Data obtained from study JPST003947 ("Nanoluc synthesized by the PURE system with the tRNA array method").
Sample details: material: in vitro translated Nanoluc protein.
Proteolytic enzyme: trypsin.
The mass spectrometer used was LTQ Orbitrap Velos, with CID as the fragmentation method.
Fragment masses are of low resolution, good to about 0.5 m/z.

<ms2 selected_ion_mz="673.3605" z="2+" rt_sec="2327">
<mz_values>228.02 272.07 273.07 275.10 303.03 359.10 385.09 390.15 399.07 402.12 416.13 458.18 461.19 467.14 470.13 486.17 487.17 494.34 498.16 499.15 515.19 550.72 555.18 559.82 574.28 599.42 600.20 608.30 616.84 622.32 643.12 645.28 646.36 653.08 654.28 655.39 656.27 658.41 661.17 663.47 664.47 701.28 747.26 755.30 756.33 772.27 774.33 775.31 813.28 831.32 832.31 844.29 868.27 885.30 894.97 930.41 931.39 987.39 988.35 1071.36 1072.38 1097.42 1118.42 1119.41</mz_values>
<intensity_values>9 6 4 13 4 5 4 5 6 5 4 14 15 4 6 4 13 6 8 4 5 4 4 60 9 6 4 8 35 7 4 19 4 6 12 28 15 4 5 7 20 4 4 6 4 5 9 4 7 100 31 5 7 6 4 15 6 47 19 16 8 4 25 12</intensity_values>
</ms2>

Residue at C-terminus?
Lysine, K.

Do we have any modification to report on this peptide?
None.

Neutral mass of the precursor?
From (m/z − 1.00728) × 2 we get 1344.706 Da.

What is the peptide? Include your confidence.
LNMGVGEAIADKK (99%)

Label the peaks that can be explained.
228.02 is b2, 275.10 is y2, 359.10 is b3, 390.15 is y3, 399.07 is b4-NH3, 416.13 is b4, 461.19 is y4, 487.17 is a5, 494.34 is y10²⁺, 498.16 is b5-NH3, 515.19 is b5, 555.18 is b6-NH3, 559.82 is y11²⁺, 574.28 is y5, 616.84 is y12²⁺, 645.28 is y6, 646.36 is y6 iso1, 664.47 is parent-H2O²⁺, 701.28 is b7, 755.30 is b8-NH3, 772.27 is b8, 774.33 is y7, 775.31 is y7 iso1, 813.28 is y8-H2O, 831.32 is y8, 832.31 is y8 iso1, 868.27 is b9-NH3, 885.30 is b9, 930.41 is y9, 931.39 is y9 iso1, 987.39 is y10, 988.35 is y10 iso1, 1071.36 is b11, 1072.38 is b11 iso1, 1118.42 is y11, 1119.41 is y11 iso1

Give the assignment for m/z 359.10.
Peak m/z 359.10 -> b3: the first 3 residues (LNM), charge 1+.

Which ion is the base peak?
The ion observed at m/z 831.32 is y8. It represents the last 8 residues (GEAIADKK), charge 1+.

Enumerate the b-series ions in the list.
b2, b3, b4, b5, b7, b8, b9 and b11.